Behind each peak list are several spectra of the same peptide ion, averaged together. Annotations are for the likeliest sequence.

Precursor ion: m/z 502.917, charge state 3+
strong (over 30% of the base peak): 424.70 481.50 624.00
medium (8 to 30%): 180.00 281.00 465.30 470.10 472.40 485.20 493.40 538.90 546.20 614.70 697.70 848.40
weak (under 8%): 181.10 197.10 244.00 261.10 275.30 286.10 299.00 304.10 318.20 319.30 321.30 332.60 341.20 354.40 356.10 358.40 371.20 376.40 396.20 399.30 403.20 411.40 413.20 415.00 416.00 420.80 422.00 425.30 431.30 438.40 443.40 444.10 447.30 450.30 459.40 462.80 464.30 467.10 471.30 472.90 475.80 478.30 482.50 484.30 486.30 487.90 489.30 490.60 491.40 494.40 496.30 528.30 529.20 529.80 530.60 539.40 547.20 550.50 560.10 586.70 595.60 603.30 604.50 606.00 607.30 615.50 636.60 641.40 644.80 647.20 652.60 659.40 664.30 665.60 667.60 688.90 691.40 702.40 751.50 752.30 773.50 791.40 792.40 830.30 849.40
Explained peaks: 664.30 [y7] | 848.40 [y9] | 424.70 [y9²⁺] | 481.50 [y10²⁺] | 624.00 [y13²⁺] | 697.70 [y14²⁺] | 465.30 [y14³⁺] | 261.10 [b2] | 318.20 [b3] | 431.30 [b4] | 546.20 [b5] | 659.40 [b6] | 472.40 [y10-H2O²⁺] | 614.70 [y13-H2O²⁺] | 470.10 [b10-H2O²⁺] | 538.90 [y11²⁺ or b11-H2O²⁺] | 547.20 [b5 M+1] | 849.40 [y9 M+1]
Interpretation: LM(ox)GLDLPSGGHLSHG
Confidence in the match: 99%
Other possibilities: none close
Mods: oxidation on M2
From protein: Probable serine hydroxymethyltransferase, cytosolic (SPAC24C9.12c, O13972)
Residues: 124-138
Species: Schizosaccharomyces pombe

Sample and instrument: Taxonomy: Schizosaccharomyces pombe. Ions fragmented via CID. Fragment m/z values are accurate only to about 0.5.